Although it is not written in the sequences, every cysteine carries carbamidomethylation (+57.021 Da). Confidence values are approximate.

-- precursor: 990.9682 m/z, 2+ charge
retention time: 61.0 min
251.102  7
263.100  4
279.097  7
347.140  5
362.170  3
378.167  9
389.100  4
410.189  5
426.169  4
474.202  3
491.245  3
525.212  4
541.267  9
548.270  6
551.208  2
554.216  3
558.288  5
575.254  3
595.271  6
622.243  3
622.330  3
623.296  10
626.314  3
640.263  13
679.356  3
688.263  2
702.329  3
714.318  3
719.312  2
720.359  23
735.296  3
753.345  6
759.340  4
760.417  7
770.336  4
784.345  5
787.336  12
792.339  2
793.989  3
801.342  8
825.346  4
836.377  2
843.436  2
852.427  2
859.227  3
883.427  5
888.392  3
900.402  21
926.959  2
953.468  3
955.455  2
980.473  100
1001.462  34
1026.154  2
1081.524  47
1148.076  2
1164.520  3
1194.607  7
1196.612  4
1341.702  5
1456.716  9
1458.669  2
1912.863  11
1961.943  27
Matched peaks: 251.102 -> a2, 279.097 -> b2, 362.170 -> int VFD, 378.167 -> b3, 491.245 -> y4-NH3, 541.267 -> y9(2+), 622.243 -> b5-H2O, 623.296 -> y5, 640.263 -> b5, 720.359 -> y6, 735.296 -> int PYPDFD, 759.340 -> a6, 787.336 -> b6, 883.427 -> y7, 900.402 -> b7, 980.473 -> y8, 1001.462 -> b8, 1081.524 -> y9, 1194.607 -> y10, 1456.716 -> y12
First choice: DYVFDFLTPYPDFDVK
Confidence: 99%
Alternatives: nothing close
Modifications: none
Molecular formula: C97H129N17O28
Precursor error: +1.3 ppm
Explained intensity: 64%
Bond coverage: 10 of 15
Source protein: Glycosyl-hydrolase 97 C-terminal, oligomerisation (SAMN05444388_101545, A0A1M5GSK7)
Location: 383-398
Taxon: Flavobacterium johnsoniae
Measured neutral mass: 1979.922 Da

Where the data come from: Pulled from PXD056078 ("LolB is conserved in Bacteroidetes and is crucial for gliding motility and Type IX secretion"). Organism(s): Flavobacterium johnsoniae. Proteins were subjected to digestion with trypsin. The instrument was timsTOF Pro.